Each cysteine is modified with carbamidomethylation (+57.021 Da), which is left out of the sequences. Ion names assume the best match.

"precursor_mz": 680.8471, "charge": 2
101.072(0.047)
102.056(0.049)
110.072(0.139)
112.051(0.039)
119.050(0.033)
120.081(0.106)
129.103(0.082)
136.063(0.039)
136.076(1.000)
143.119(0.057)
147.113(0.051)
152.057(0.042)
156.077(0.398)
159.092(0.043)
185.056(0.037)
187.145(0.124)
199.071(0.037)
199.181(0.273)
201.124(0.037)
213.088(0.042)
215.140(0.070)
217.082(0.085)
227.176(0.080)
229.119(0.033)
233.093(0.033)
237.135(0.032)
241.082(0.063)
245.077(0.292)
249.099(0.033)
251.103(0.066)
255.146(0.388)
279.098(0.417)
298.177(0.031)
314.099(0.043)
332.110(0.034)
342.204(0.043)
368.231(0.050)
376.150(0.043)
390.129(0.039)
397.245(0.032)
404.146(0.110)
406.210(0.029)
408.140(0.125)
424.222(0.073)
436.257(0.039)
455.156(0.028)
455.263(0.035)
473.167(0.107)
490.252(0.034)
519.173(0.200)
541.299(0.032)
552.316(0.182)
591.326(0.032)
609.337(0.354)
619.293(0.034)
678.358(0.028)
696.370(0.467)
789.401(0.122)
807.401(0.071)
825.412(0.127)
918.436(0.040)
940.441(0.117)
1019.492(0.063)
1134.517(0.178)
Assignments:
147.113  y1 +K
490.252  y4 +DVE
619.293  y5 +E
789.401  y7 +GL
918.436  y8 +E
1019.492  y9 +T
1134.517  y10 +D
227.176  b2 +LL
342.204  b3 +D
129.103  y1-H2O
199.181  a2
102.056  imm. E
Putative IDs: {"LLDTEGLEDVEK": "90%"}
Precursor error: +2.0 ppm | Neutral mass: 1359.680 Da | Cleavage: one end was not made by the enzyme | Order not fixed by the main ion series: G6-L7, D9-E11

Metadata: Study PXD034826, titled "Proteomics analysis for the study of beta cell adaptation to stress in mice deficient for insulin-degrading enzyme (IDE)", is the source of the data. The sample was sourced from Mus musculus. The sample: strain: NOD; material: pancreatic islets. Digestion: trypsin. The instrument in this experiment was timsTOF. Multiply charged fragments may be listed at their singly charged m/z, since the data were charge-deconvoluted.